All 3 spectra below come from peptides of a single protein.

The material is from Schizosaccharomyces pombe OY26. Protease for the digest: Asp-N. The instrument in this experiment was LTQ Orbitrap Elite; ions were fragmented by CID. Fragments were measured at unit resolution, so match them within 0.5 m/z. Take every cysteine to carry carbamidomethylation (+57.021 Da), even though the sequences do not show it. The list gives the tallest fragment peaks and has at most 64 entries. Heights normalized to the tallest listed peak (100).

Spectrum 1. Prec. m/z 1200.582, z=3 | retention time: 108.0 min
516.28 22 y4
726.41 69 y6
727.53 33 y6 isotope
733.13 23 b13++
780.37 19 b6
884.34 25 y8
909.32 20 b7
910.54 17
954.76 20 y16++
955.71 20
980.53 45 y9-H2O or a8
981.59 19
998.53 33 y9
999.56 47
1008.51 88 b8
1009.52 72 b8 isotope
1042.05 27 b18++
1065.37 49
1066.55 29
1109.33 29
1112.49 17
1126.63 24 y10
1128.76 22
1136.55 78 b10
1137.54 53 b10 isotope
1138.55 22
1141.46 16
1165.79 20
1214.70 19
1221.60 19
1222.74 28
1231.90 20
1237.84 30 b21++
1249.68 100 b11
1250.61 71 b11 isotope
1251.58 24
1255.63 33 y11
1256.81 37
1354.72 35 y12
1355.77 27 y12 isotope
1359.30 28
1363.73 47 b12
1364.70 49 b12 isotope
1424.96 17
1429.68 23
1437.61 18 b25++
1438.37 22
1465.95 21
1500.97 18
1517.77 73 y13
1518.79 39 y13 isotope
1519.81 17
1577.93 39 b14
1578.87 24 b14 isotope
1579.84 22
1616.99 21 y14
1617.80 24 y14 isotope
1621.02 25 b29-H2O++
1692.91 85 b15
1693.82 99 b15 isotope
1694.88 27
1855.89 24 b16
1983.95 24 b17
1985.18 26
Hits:
1) (ac)-SEYTTREVGALNTLDYQVYVEKNGTPISSWH [firm]

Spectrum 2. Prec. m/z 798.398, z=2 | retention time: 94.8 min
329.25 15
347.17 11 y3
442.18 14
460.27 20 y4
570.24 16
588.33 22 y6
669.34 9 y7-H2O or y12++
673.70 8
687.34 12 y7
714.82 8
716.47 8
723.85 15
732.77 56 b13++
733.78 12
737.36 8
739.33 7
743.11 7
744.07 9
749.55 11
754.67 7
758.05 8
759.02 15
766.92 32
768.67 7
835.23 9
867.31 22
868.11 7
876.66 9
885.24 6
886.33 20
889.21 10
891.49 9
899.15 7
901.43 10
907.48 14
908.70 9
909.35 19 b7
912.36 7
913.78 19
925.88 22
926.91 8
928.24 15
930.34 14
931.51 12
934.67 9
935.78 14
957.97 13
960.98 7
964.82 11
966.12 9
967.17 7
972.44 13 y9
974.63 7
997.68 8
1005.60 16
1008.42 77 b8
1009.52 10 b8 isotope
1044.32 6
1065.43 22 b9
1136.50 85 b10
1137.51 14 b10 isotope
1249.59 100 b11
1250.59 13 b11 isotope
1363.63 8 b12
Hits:
1) (ac)-SEYTTREVGALNTL [firm]

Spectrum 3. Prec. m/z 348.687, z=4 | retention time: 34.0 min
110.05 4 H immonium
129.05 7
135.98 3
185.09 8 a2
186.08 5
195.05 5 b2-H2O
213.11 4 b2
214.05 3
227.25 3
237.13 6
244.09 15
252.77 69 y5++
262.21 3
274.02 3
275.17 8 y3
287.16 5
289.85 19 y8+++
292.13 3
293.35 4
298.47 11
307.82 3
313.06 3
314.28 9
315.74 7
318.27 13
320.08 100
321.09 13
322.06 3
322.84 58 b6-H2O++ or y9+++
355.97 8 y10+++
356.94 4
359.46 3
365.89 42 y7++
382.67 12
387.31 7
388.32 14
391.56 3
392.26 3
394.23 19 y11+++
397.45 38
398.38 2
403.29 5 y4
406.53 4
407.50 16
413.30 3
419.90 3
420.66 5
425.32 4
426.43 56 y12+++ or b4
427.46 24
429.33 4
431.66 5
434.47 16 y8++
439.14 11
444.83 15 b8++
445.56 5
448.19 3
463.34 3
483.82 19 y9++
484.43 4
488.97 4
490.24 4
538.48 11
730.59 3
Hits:
1) DPNVVHPETKAKG [firm]

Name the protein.
Inorganic pyrophosphatase (ppa1, P19117).

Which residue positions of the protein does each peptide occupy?
SEYTTREVGALNTL (2-15), SEYTTREVGALNTLDYQVYVEKNGTPISSWH (2-32), DPNVVHPETKAKG (104-116).

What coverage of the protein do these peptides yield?
15% of the protein: 44 of 289 residues.